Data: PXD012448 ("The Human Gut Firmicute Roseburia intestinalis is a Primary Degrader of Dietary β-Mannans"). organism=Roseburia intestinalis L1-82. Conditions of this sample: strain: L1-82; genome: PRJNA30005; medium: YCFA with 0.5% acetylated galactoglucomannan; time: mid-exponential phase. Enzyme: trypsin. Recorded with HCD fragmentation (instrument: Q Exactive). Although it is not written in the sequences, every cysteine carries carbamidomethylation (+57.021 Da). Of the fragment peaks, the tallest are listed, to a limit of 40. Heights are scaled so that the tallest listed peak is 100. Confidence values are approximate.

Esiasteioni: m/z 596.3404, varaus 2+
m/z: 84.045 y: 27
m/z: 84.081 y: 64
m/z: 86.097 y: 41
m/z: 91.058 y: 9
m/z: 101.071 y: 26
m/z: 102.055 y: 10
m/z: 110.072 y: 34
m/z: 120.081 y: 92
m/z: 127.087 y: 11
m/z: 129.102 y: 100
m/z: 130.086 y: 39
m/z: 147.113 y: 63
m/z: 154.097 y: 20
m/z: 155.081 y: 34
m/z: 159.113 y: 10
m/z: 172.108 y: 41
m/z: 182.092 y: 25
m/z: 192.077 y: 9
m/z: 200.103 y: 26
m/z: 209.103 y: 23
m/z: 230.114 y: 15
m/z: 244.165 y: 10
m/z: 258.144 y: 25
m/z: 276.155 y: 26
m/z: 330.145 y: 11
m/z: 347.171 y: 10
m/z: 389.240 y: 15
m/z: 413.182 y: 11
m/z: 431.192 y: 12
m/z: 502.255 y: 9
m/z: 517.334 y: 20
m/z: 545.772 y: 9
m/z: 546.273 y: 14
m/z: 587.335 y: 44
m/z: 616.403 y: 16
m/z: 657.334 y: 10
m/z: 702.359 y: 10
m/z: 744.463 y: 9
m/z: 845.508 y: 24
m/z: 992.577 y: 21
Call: QAFTQVKIEK [confident, 99%]
PTMs: none
Theoretical neutral mass: 1190.6659 Da
Backbone bonds with an ion: 8 of 9
Measured neutral mass: 1190.666 Da
Assignments:
147.11 y1
276.16 y2
389.24 y3
517.33 y4
616.40 y5
744.46 y6
845.51 y7
992.58 y8
200.10 b2
347.17 b3
129.10 y1-H2O
130.09 y1-NH3
258.14 y2-H2O
182.09 b2-H2O
330.15 b3-NH3
431.19 b4-NH3
657.33 b6-H2O
101.07 a1
172.11 a2
587.34 parent-H2O(2+)
230.11 internal TQ
84.05 imm(E-H2O)
84.08 imm(K-NH3)
86.10 imm(L/I)
102.06 imm(E)
120.08 imm(F)